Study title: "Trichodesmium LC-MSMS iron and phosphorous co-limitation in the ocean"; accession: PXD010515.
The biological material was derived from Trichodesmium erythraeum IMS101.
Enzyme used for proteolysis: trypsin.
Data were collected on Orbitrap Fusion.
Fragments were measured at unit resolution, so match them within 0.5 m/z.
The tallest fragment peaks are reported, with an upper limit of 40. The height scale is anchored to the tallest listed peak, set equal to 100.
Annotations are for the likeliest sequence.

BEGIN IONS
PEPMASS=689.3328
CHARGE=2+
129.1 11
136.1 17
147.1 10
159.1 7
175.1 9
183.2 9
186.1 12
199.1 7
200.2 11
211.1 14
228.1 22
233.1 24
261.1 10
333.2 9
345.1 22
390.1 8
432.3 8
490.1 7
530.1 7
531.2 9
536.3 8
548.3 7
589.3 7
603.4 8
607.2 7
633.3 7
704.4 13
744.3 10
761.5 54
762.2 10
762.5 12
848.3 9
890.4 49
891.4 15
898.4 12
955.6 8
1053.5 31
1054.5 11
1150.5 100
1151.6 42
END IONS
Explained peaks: 129.1: y_1-H2O; 147.1: y_1; 159.1: Imm-W; 186.1: b_2; 333.2: b_3; 345.1: y_3; 531.2: y_4; 589.3: a_5; 744.3: y_6-NH3; 761.5: y_6; 898.4: y_7
Sequence: GQFFHTEWPTK 99%
Chemical formula: C66H88N16O17; Monoisotopic mass: 1376.6513 Da; Precursor error: -0.2 ppm; Matched intensity: 25%; Neutral mass: 1376.651 Da